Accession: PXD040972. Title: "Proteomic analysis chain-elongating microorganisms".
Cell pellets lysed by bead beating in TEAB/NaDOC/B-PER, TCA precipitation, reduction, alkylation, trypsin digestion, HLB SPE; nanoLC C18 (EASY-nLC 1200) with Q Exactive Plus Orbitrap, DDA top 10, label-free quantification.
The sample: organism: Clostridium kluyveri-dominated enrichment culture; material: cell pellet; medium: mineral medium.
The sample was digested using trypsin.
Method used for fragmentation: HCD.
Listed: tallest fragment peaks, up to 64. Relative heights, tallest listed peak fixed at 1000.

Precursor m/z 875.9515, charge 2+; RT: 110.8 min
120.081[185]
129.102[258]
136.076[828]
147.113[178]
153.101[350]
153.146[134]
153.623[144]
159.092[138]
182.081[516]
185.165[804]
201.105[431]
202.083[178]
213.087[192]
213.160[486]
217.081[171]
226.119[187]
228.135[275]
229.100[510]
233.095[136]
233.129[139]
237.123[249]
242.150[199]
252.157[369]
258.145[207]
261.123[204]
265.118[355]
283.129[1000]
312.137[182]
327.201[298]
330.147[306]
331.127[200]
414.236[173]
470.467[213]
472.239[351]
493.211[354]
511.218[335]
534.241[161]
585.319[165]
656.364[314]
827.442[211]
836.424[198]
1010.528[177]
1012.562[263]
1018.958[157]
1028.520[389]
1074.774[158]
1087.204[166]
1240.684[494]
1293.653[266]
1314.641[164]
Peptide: VLNSELIKDIDPMTY (confidence 0.99)
Monoisotopic mass: 1749.8859 Da
Precursor mass error: +1.5 ppm
Bonds covered: 8 of 14
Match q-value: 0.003
Observed mass: 1749.888 Da
Specificity: one end was not made by the enzyme
Residues whose order the peaks leave open: V1-L2, E5-L6, I7-D9, I10-D11, P12-M13
Matched peaks: 182.081 is y1 | 283.129 is y2 | 511.218 is y4 | 213.160 is b2 | 327.201 is b3 | 414.236 is b4 | 656.364 is b6 | 1012.562 is b9 | 1240.684 is b11 | 265.118 is y2-H2O | 493.211 is y4-H2O | 185.165 is a2 | 201.105 is internal PM-CO | 202.083 is internal NS | 213.087 is internal DP | 217.081 is internal SE | 228.135 is internal LN | 229.100 is internal PM | 233.095 is internal MT | 312.137 is internal PMT-H2O | 330.147 is internal PMT | 331.127 is internal NSE | 472.239 is internal KDID | 136.076 is imm. Y